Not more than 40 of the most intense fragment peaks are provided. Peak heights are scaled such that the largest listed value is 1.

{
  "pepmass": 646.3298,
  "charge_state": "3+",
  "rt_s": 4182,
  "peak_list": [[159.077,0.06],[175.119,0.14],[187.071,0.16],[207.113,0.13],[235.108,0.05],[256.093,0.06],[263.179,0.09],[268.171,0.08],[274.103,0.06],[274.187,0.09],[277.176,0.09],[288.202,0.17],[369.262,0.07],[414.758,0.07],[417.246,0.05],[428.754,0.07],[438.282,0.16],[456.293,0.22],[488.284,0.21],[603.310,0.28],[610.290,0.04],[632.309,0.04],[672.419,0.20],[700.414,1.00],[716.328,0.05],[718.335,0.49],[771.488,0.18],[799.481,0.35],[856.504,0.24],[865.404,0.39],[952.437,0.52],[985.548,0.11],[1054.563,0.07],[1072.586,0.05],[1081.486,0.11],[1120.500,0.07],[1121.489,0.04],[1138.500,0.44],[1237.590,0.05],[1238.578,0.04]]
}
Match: RVISPFVGESFDDAELR
Chance of being right: 0.99
PTMs: none; Formula: C86H133N23O28; Error: -0.8 ppm; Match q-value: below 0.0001; Source protein: Threonine synthase (Pden_4315, A1BA35); Protein's organism: Paracoccus denitrificans; Precursor neutral mass: 1935.968 Da
Fragment ions: 159.077 [int. GE-CO], 175.119 [y1+], 187.071 [int. GE], 207.113 [int. SF-CO], 235.108 [int. SF], 256.093 [int. GES-H2O], 268.171 [b5-H2O++], 274.103 [int. GES], 277.176 [b5++], 288.202 [y2+], 369.262 [b3+], 417.246 [y3+], 428.754 [b8++], 438.282 [b4-H2O+], 456.293 [b4+], 488.284 [y4+], 603.310 [y5+], 610.290 [y11-H2O++], 672.419 [a6+], 700.414 [b6+], 718.335 [y6+], 771.488 [a7+], 799.481 [b7+], 856.504 [b8+], 865.404 [y7+], 952.437 [y8+], 985.548 [b9+], 1054.563 [b10-H2O+], 1072.586 [b10+], 1081.486 [y9+], 1120.500 [y10-H2O+], 1138.500 [y10+]

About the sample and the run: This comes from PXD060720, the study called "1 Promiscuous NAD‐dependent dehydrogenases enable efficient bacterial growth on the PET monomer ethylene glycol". Taxon: Paracoccus denitrificans SD1. Sample conditions: material: cells. Enzyme used for proteolysis: trypsin. The peptide ions were fragmented by HCD; the mass spectrometer was Orbitrap Exploris 480.